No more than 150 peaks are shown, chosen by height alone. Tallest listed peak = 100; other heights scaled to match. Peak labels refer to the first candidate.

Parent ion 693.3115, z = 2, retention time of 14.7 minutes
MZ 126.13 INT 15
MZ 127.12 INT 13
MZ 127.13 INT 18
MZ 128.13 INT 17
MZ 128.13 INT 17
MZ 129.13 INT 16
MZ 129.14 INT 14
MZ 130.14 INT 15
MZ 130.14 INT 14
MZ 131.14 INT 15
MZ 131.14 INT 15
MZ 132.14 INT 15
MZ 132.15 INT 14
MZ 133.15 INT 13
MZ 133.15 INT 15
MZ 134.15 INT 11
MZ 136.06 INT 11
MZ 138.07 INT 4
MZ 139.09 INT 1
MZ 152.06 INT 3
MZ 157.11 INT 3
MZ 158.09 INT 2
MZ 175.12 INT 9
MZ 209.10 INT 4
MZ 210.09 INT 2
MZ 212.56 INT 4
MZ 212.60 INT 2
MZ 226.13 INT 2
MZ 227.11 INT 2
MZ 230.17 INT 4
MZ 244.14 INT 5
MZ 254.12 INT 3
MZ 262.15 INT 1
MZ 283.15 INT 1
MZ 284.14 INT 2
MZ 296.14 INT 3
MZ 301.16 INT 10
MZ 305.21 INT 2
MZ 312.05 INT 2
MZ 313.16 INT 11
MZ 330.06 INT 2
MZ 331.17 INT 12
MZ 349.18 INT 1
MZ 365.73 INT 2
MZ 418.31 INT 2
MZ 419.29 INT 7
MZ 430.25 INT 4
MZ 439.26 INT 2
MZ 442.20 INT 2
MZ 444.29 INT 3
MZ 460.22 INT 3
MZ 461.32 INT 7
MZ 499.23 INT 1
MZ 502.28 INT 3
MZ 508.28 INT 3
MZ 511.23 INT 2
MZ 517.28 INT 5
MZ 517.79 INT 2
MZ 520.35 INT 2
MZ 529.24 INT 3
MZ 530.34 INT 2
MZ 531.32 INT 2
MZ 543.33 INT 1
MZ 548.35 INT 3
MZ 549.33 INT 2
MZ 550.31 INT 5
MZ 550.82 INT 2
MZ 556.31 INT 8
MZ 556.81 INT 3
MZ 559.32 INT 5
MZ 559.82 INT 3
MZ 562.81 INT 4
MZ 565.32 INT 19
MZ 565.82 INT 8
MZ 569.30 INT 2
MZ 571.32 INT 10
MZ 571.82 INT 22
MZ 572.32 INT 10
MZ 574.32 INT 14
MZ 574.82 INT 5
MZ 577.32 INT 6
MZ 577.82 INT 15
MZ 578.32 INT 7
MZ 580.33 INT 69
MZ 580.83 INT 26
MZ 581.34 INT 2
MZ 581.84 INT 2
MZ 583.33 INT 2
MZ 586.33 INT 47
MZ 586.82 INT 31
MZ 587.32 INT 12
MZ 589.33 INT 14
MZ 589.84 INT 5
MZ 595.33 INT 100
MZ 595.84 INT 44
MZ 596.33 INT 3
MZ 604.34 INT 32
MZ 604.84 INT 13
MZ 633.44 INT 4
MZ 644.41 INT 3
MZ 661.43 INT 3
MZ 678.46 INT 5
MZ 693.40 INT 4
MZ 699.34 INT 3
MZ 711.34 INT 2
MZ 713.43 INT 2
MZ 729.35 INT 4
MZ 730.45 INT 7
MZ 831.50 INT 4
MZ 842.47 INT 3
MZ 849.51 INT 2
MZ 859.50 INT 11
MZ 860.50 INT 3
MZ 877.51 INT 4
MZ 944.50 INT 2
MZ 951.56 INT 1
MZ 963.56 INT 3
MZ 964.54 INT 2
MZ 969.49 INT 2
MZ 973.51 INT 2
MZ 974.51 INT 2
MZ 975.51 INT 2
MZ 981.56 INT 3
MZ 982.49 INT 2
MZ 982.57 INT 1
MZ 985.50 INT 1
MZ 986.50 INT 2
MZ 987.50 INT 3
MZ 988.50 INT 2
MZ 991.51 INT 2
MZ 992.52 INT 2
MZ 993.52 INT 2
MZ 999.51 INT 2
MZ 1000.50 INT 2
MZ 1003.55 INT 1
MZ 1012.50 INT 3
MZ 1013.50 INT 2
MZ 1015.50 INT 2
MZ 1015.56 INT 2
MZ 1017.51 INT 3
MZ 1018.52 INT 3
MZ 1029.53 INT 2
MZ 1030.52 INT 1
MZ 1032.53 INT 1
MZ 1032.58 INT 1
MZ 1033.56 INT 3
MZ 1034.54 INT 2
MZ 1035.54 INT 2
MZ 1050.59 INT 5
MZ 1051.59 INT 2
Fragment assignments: 175.12 y1 +R; 461.32 b1 +[TMTpro]-R; 548.35 b2 +S; 661.43 b3 +I; 157.11 y1-18; 158.09 y1-17; 244.14 y2-98; 331.17 y3-98; 460.22 y4-98; 530.34 b2-18; 531.32 b2-17; 644.41 b3-17; 730.45 b4-98; 365.73 b4-98^2+; 859.50 b5-98; 430.25 b5-98^2+; 520.35 a2; 633.44 a3; 305.21 intact tag; 126.13 tag reporter; 127.12 tag reporter; 127.13 tag reporter; 128.13 tag reporter; 128.13 tag reporter; 129.13 tag reporter; 129.14 tag reporter; 130.14 tag reporter; 130.14 tag reporter; 131.14 tag reporter; 131.14 tag reporter; 132.14 tag reporter; 132.15 tag reporter; 133.15 tag reporter; 133.15 tag reporter; 134.15 tag reporter; 860.50 b5-98 isotope
Proposed peptides:
* [TMTpro]-RSIS[Phospho]ESS[Phospho]R (moderate)
* [TMTpro]-RSIS[Phospho]ES[Phospho]SR (very weak)
Organism: Mus musculus
Neutral mass: 1384.608 Da

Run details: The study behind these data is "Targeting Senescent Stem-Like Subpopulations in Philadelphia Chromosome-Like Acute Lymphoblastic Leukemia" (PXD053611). The sample under study is from Mus musculus. Digested with trypsin. Which instrument and fragmentation? Q Exactive HF and HCD.